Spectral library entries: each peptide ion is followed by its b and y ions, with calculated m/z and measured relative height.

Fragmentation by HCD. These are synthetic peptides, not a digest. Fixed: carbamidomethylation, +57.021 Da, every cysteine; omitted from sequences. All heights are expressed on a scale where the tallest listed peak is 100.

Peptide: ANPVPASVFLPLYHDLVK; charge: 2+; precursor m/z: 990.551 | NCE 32
147.11/3 [y1]  186.09/93 [b2]  283.14/100 [b3]
359.27/3 [y3]  382.21/30 [b4]  479.26/1 [b5]
550.30/1 [b6]  611.35/18 [y5]  637.33/2 [b7]
715.91/2 [y12 2+]  736.40/1 [b8]  774.41/13 [y6]
799.95/16 [y14 2+]  849.48/1 [y15 2+]  883.47/1 [b9]
898.01/1 [y16 2+]  984.55/88 [y8]  996.55/1 [b10]
1097.64/19 [y9]  1244.70/28 [y10]  1343.77/7 [y11]
1430.80/10 [y12]  1501.84/5 [y13]  1598.89/99 [y14]
1697.96/1 [y15]  1795.02/1 [y16]

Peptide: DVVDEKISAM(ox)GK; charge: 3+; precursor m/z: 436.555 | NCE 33
147.11/46 [y1]  204.13/34 [y2]  215.10/89 [b2]
314.17/5 [b3]  351.17/21 [y3]  375.71/23 [y7 2+]
422.21/21 [y4]  440.23/22 [y8 2+]  497.75/39 [y9 2+]
509.24/100 [y5]  547.28/43 [y10 2+]  622.32/86 [y6]
750.42/22 [y7]  879.46/8 [y8]  994.49/8 [y9]

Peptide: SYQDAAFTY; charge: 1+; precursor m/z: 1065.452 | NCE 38
182.08/22 [y1]  251.10/100 [b2]  283.13/38 [y2]
379.16/47 [b3]  494.19/54 [b4]  565.23/17 [b5]
636.26/5 [b6]

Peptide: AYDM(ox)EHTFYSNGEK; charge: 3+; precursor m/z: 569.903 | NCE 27
147.11/3 [y1]  235.11/11 [b2]  276.16/1 [y2]
333.18/2 [y3]  349.16/1 [y6 2+]  350.13/2 [b3]
382.14/1 [b6 2+]  432.66/1 [b7 2+]  447.22/1 [y4]
473.22/1 [y8 2+]  497.17/1 [b4]  506.20/1 [b8 2+]
534.25/5 [y5]  541.75/3 [y9 2+]  606.27/3 [y10 2+]
679.79/11 [y11 2+]  697.32/8 [y6]  737.30/100 [y12 2+]
763.27/1 [b6]  818.83/26 [y13 2+]  844.38/5 [y7]
864.32/1 [b7]  945.43/5 [y8]  1011.39/1 [b8]
1082.49/2 [y9]  1211.53/1 [y10]

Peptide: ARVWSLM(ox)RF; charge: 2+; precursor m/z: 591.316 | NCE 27
166.09/27 [y1]  228.15/32 [b2]  322.19/10 [y2]
327.21/16 [b3]  469.22/11 [y3]  508.78/78 [b8 2+]
513.29/23 [b4]  582.31/100 [y4]  600.33/16 [b5]
669.34/34 [y5]  713.41/38 [b6]  855.42/42 [y6]
860.44/25 [b7]  954.49/61 [y7]

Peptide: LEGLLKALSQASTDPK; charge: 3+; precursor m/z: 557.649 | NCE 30
147.11/9 [y1]  243.13/38 [b2]  244.17/100 [y2]
300.16/16 [b3]  359.19/2 [y3]  413.24/6 [b4]
460.24/3 [y4]  526.32/2 [b5]  527.32/2 [b10 2+]
547.27/14 [y5]  562.84/2 [b11 2+]  573.31/9 [y11 2+]
618.31/18 [y6]  629.85/10 [y12 2+]  656.88/1 [b13 2+]
686.40/3 [y13 2+]  714.39/1 [b14 2+]  714.91/67 [y14 2+]
725.46/5 [b7]  746.37/7 [y7]  779.43/27 [y15 2+]
833.40/11 [y8]  838.54/5 [b8]  925.57/2 [b9]
946.48/8 [y9]  1017.52/13 [y10]  1145.62/3 [y11]

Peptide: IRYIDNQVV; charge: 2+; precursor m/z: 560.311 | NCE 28
118.09/6 [y1]  217.15/11 [y2]  270.19/3 [b2]
345.21/5 [y3]  388.21/18 [b6 2+]  433.26/2 [b3]
452.24/34 [b7 2+]  501.77/5 [b8 2+]  546.34/12 [b4]
661.37/17 [b5]  775.41/16 [b6]  903.47/100 [b7]
1002.54/11 [b8]

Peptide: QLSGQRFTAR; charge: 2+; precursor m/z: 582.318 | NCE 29
175.12/100 [y1]  242.15/21 [b2]  246.16/8 [y2]
347.20/9 [y3]  418.23/7 [y7 2+]  461.75/9 [y8 2+]
494.27/28 [y4]  989.52/65 [b9]

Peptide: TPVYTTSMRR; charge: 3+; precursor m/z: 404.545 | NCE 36
175.12/85 [y1]  199.11/14 [b2]  325.67/12 [y5 2+]
376.20/26 [y6 2+]  457.73/100 [y7 2+]  507.26/88 [y8 2+]
549.29/11 [y4]  555.79/9 [y9 2+]  650.34/11 [y5]
751.39/15 [y6]  914.45/5 [y7]

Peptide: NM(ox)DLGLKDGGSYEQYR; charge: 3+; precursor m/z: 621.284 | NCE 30
175.12/74 [y1]  262.09/43 [b2]  338.18/9 [y2]
377.11/28 [b3]  466.24/36 [y3]  595.28/59 [y4]
601.78/73 [y10 2+]  658.32/11 [y11 2+]  686.83/82 [y12 2+]
743.37/100 [y13 2+]  758.35/44 [y5]  800.88/55 [y14 2+]
845.38/25 [y6]  902.40/11 [y7]  959.42/53 [y8]
960.45/13 [b9]  1017.47/13 [b10]  1074.45/78 [y9]
1202.54/12 [y10]

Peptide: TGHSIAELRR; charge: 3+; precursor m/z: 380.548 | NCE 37
159.08/7 [b2]  175.12/75 [y1]  222.66/60 [y3 2+]
287.18/2 [y4 2+]  296.14/8 [b3]  322.70/11 [y5 2+]
379.24/27 [y6 2+]  383.17/2 [b4]  422.75/100 [y7 2+]
444.30/7 [y3]  491.28/6 [y8 2+]  519.79/6 [y9 2+]
644.38/18 [y5]  844.50/3 [y7]

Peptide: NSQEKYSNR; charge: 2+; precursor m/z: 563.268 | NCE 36
175.12/23 [y1]  202.08/16 [b2]  289.16/9 [y2]
330.14/13 [b3]  334.18/6 [y5 2+]  376.19/49 [y3]
398.70/1 [y6 2+]  459.18/6 [b4]  462.73/6 [y7 2+]
506.25/33 [y8 2+]  539.26/100 [y4]  667.35/74 [y5]
750.34/4 [b6]  796.39/72 [y6]  924.45/30 [y7]
1011.49/5 [y8]